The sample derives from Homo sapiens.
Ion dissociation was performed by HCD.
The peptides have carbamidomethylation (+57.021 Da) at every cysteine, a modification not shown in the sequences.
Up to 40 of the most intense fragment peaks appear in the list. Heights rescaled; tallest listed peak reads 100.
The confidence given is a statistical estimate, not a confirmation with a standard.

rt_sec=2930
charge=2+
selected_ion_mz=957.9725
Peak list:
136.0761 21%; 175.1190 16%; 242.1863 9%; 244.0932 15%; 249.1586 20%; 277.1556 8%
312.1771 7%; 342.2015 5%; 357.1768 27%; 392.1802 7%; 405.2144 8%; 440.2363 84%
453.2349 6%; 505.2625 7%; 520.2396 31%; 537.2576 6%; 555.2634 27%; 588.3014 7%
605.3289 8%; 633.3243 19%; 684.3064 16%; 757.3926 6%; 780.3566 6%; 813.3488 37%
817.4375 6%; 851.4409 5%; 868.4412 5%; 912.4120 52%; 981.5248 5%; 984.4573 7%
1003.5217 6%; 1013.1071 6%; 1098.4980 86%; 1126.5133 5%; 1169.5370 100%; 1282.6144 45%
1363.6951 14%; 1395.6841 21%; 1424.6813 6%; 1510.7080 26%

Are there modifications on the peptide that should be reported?
Yes, the peptide carries deamidation on N12.

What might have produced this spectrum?
YLQDLLAWVEEN[Deamidated]QHR, probability 90%; alternatively YLQDLLAWVEENQ[Deamidated]HR, probability 10%

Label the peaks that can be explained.
136.0761 -> immonium Y, 175.1190 -> y1, 244.0932 -> int. QD, 249.1586 -> a2, 277.1556 -> b2, 312.1771 -> y2, 342.2015 -> int. DLL, 357.1768 -> int. LQD, 405.2144 -> b3, 440.2363 -> y3, 520.2396 -> b4, 555.2634 -> y4, 605.3289 -> a5, 633.3243 -> b5, 684.3064 -> y5, 813.3488 -> y6, 817.4375 -> b7, 912.4120 -> y7, 1003.5217 -> b8, 1098.4980 -> y8, 1169.5370 -> y9, 1282.6144 -> y10, 1395.6841 -> y11, 1510.7080 -> y12